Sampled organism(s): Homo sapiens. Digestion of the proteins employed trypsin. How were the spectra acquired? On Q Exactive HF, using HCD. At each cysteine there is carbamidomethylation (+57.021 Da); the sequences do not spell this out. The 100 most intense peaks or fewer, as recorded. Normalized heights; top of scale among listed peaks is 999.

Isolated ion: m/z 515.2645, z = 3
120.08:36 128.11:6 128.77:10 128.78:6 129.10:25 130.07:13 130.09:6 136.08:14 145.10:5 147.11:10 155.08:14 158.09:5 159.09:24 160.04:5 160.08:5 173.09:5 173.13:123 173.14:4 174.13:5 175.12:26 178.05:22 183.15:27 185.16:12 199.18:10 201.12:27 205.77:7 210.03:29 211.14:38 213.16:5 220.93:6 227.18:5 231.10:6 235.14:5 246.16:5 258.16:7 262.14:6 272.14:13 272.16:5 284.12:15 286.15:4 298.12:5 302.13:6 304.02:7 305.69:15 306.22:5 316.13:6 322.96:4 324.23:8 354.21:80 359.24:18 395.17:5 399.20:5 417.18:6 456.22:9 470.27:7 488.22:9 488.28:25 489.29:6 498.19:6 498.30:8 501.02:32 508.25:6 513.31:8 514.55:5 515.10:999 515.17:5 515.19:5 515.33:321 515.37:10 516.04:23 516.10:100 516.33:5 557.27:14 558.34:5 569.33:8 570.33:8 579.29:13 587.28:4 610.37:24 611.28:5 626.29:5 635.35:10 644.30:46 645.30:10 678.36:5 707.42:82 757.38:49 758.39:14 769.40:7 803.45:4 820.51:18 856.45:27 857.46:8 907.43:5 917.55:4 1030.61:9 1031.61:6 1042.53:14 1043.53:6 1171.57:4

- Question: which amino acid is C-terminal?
  K, lysine.

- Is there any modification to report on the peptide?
  No modification to report.

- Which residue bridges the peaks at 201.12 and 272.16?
  A gap of 71.04 fits alanine (A), residue mass 71.04.

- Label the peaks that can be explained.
  129.10 (y1-H2O), 130.09 (y1-NH3), 147.11 (y1), 159.09 (immonium W), 173.13 (a2), 174.13 (a2 isotope), 201.12 (b2), 262.14 (y2), 272.16 (b3), 284.12 (int. ATE-H2O), 302.13 (int. ATE), 399.20 (y3), 417.18 (int. TEW), 456.22 (y4), 488.22 (int. ATEW), 557.27 (y5), 626.29 (y6-H2O), 644.30 (y6), 645.30 (y6 isotope), 757.38 (y7), 758.39 (y7 isotope), 856.45 (y8), 857.46 (y8 isotope), 1042.53 (y9), 1043.53 (y9 isotope), 1171.57 (y10)

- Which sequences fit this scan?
    SLATEWVISTGHDK [99%]

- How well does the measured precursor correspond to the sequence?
  By calculation the m/z is 515.2632, which means an error of +2.5 ppm.

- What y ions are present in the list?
  y1, y2, y3, y4, y5, y6, y7, y8, y9 and y10.